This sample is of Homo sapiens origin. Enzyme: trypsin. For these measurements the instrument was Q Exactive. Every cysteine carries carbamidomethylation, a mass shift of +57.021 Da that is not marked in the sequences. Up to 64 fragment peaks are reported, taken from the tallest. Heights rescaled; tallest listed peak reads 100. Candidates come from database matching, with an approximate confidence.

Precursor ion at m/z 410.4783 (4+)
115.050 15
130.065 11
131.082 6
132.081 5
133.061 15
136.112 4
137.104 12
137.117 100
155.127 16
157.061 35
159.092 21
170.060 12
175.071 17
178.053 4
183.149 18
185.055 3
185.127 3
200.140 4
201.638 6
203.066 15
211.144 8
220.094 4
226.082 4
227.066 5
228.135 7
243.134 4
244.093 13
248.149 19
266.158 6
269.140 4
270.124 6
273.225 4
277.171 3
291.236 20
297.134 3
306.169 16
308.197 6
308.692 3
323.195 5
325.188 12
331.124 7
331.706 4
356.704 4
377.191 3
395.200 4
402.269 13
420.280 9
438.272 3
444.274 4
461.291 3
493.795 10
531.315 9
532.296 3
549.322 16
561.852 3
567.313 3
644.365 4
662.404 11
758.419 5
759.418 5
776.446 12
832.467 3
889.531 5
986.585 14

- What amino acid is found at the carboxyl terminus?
  Lysine, i.e. K.

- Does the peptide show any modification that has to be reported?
  Yes. The peptide carries the following: a heavy SILAC label on K5, a heavy SILAC label on K12 and a heavy SILAC label on K13.

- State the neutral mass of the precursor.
  1637.884 Da, obtained as 4 × (m/z − 1.00728).

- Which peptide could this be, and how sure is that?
  #1 SDQWK[+8.0142]PLNLEEK[+8.0142]K[+8.0142] (prob. 0.99)

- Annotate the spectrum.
  155.127 -> y(1), 291.236 -> y(2), 420.280 -> y(3), 549.322 -> y(4), 662.404 -> y(5), 331.706 -> y(5)++, 776.446 -> y(6), 889.531 -> y(7), 986.585 -> y(8), 493.795 -> y(8)++, 561.852 -> y(9)++, 203.066 -> b(2), 331.124 -> b(3), 137.117 -> y(1)-H2O, 273.225 -> y(2)-H2O, 402.269 -> y(3)-H2O, 201.638 -> y(3)-H2O++, 531.315 -> y(4)-H2O, 532.296 -> y(4)-NH3, 266.158 -> y(4)-H2O++, 323.195 -> y(5)-NH3++, 759.418 -> y(6)-NH3, 185.055 -> b(2)-H2O, 175.071 -> a(2), 325.188 -> int PLN, 377.191 -> int EEK[+8.0142]-H2O, 395.200 -> int EEK[+8.0142], 438.272 -> int PLNL, 567.313 -> int PLNLE, 159.092 -> imm. W

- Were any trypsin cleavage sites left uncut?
  Missed sites: 0.

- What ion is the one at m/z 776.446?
  The peak at m/z 776.446 is the ion y(6), which here means the last 6 residues (NLEEKK), charge 1+.

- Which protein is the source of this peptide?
  Eukaryotic translation initiation factor 4 gamma 1 (EIF4G1, Q04637), residues 598 to 610.